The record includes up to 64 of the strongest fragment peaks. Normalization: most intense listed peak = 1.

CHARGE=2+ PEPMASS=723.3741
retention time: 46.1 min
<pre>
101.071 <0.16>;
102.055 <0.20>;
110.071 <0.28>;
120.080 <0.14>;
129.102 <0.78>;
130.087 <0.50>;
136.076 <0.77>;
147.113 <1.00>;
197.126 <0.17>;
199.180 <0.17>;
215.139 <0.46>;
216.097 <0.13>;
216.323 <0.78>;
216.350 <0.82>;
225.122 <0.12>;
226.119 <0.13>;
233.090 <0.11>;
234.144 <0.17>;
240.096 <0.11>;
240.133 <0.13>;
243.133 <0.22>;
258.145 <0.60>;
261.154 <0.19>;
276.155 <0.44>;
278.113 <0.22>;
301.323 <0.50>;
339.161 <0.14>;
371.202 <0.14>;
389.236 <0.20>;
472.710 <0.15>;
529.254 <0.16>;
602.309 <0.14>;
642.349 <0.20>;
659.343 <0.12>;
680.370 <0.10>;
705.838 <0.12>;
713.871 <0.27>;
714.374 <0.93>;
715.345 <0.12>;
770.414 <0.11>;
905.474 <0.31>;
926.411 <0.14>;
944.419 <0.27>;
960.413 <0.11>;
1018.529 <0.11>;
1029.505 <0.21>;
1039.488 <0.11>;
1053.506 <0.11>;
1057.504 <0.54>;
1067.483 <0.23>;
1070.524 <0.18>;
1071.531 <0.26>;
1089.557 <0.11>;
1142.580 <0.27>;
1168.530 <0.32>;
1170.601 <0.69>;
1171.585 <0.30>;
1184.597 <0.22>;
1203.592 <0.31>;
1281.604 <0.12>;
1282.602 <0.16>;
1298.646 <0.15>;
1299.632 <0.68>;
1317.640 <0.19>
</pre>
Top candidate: ELNACREQLLEK
Est. probability: 99%
Modified residues: none | Calculated monoisotopic mass: 1444.7344 Da | Precursor error: -0.5 ppm | Explained intensity: 53% | Species: Mus musculus | Neutral mass: 1444.734 Da | Order taken from the database: E1-L2, C5-Q8
Ions assigned: Q immonium 101.071, a1 102.055, y1-H2O 129.102, y1-NH3 130.087, y1 147.113, a2 215.139, b2-H2O 225.122, b2 243.133, y2-H2O 258.145, y2 276.155, b3-H2O 339.161, y6-H2O^2 371.202, y3 389.236, b8^2 472.710, b9^2 529.254, y10^2 602.309, prec-H2O^2 714.374, b8-H2O 926.411, b8 944.419, y8 1018.529, a9 1029.505, b9-H2O 1039.488, b9 1057.504, y9 1089.557, b10 1170.601, y10 1203.592, b11-H2O 1281.604, b11-NH3 1282.602, b11 1299.632

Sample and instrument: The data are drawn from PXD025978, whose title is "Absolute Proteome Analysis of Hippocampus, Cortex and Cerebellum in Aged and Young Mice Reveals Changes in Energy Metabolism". Species of origin: Mus musculus. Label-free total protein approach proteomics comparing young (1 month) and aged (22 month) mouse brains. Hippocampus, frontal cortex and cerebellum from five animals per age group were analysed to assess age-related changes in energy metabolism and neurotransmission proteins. Experimental condition: strain: C57BL/10J; extract: SDS lysate, MED FASP LysC and trypsin digest. Digestion was done with trypsin. The instrument in this experiment was Q Exactive HF; ions were fragmented by HCD.